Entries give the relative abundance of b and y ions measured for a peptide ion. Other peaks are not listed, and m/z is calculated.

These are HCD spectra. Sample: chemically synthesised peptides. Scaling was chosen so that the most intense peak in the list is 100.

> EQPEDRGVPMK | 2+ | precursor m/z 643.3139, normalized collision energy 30
1) 147.113  28 "y1"
2) 258.108  30 "b2"
3) 375.206  41 "y3"
4) 514.763  65 "y9(2+)"
5) 687.397  5 "y6"
6) 911.422  34 "b8"
7) 1028.519  100 "y9"
8) 1139.515  14 "b10"

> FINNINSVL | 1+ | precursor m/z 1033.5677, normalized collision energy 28
1) 231.170  1 "y2"
2) 261.160  16 "b2"
3) 318.202  1 "y3"
4) 375.203  28 "b3"
5) 432.245  3 "y4"
6) 489.246  94 "b4"
7) 545.329  3 "y5"
8) 602.330  100 "b5"
9) 659.372  1 "y6"
10) 716.373  16 "b6"
11) 773.415  2 "y7"
12) 803.405  21 "b7"
13) 902.473  17 "b8"

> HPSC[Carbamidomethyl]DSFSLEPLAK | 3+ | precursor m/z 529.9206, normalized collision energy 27
1) 147.113  10 "y1"
2) 218.150  10 "y2"
3) 235.119  26 "b2"
4) 342.624  11 "b6(2+)"
5) 379.226  5 "y7(2+)"
6) 428.287  69 "y4"
7) 459.674  10 "b8(2+)"
8) 482.182  10 "b4"
9) 557.329  38 "y5"
10) 597.209  16 "b5"
11) 670.413  42 "y6"
12) 684.241  60 "b6"
13) 757.445  100 "y7"
14) 831.309  23 "b7"
15) 904.514  14 "y8"
16) 918.341  13 "b8"

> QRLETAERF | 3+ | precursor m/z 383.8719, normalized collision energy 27
1) 143.087  1 "b2(2+)"
2) 166.086  5 "y1"
3) 199.629  2 "b3(2+)"
4) 226.119  2 "y3(2+)"
5) 261.637  6 "y4(2+)"
6) 264.150  7 "b4(2+)"
7) 285.167  12 "b2"
8) 312.161  4 "y5(2+)"
9) 314.674  2 "b5(2+)"
10) 322.187  19 "y2"
11) 398.251  10 "b3"
12) 433.224  10 "y7(2+)"
13) 451.230  86 "y3"
14) 492.765  2 "b8(2+)"
15) 511.275  23 "y8(2+)"
16) 522.267  100 "y4"
17) 527.294  39 "b4"
18) 623.315  56 "y5"
19) 628.341  13 "b5"
20) 699.378  1 "b6"
21) 752.357  5 "y6"
22) 865.441  3 "y7"

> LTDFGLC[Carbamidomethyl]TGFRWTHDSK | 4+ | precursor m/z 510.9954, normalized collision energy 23
1) 147.113  28 "y1"
2) 215.139  44 "b2"
3) 234.145  18 "y2"
4) 330.166  9 "b3"
5) 412.204  3 "y10(3+)"
6) 465.547  23 "y11(3+)"
7) 486.231  3 "y4"
8) 503.242  11 "y12(3+)"
9) 522.249  14 "y13(3+)"
10) 534.256  21 "b5"
11) 538.767  3 "y8(2+)"
12) 567.278  35 "y9(2+)"
13) 571.272  44 "y14(3+)"
14) 609.614  43 "y15(3+)"
15) 617.802  62 "y10(2+)"
16) 643.297  37 "y16(3+)"
17) 647.340  8 "b6"
18) 697.817  93 "y11(2+)"
19) 754.359  18 "y12(2+)"
20) 782.870  100 "y13(2+)"
21) 856.404  22 "y14(2+)"

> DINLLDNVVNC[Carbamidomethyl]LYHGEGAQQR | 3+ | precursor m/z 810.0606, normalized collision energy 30
1) 175.119  5 "y1"
2) 229.118  21 "b2"
3) 303.178  3 "y2"
4) 343.161  75 "b3"
5) 431.236  3 "y3"
6) 441.712  5 "y8(2+)"
7) 456.245  31 "b4"
8) 502.273  1 "y4"
9) 523.244  3 "y9(2+)"
10) 559.295  11 "y5"
11) 569.329  8 "b5"
12) 579.786  2 "y10(2+)"
13) 659.802  9 "y11(2+)"
14) 684.356  3 "b6"
15) 688.337  2 "y6"
16) 716.823  30 "y12(2+)"
17) 745.359  31 "y7"
18) 766.357  54 "y13(2+)"
19) 815.891  20 "y14(2+)"
20) 872.913  37 "y15(2+)"
21) 882.418  28 "y8"
22) 897.468  4 "b8"
23) 930.426  100 "y16(2+)"
24) 986.968  82 "y17(2+)"
25) 1043.510  14 "y18(2+)"
26) 1045.481  16 "y9"
27) 1100.532  7 "y19(2+)"
28) 1158.565  13 "y10"
29) 1318.596  5 "y11"
30) 1432.639  9 "y12"
31) 1531.707  4 "y13"